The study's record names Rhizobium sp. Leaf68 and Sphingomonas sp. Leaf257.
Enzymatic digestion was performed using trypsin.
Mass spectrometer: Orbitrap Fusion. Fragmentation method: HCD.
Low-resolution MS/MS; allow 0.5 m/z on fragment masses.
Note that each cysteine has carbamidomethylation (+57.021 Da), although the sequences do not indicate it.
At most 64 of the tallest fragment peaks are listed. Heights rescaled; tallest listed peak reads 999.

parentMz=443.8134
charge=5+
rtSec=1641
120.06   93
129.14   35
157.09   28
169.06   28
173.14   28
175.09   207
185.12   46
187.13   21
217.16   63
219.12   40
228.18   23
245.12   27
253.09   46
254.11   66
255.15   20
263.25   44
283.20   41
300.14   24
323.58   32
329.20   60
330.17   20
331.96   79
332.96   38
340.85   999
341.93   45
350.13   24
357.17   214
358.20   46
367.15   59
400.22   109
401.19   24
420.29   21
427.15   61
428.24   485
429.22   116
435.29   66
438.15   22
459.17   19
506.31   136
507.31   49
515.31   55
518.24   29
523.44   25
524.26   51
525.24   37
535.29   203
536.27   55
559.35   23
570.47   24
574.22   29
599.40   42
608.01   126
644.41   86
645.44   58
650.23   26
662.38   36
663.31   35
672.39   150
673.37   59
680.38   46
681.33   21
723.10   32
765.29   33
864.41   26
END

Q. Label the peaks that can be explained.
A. 175.09 is y1 | 427.15 is y3 | 680.38 is y5 | 340.85 is y5++ | 559.35 is y9++ | 608.01 is y10++ | 228.18 is b2 | 357.17 is b3 | 428.24 is b4 | 672.39 is b6 | 157.09 is y1-H2O | 662.38 is y5-H2O | 129.14 is a1 | 329.20 is a3 | 400.22 is a4 | 644.41 is a6 | 120.06 is F immonium | 358.20 is b3 13C | 429.22 is b4 13C | 673.37 is b6 13C | 681.33 is y5 13C

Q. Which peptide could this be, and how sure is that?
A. RAEAPFVDDPANHDPRHDR [99%]

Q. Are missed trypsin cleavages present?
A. Cleavage did not occur after R1 and R16; the total is 2.

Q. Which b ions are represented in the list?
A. b2, b3, b4 and b6.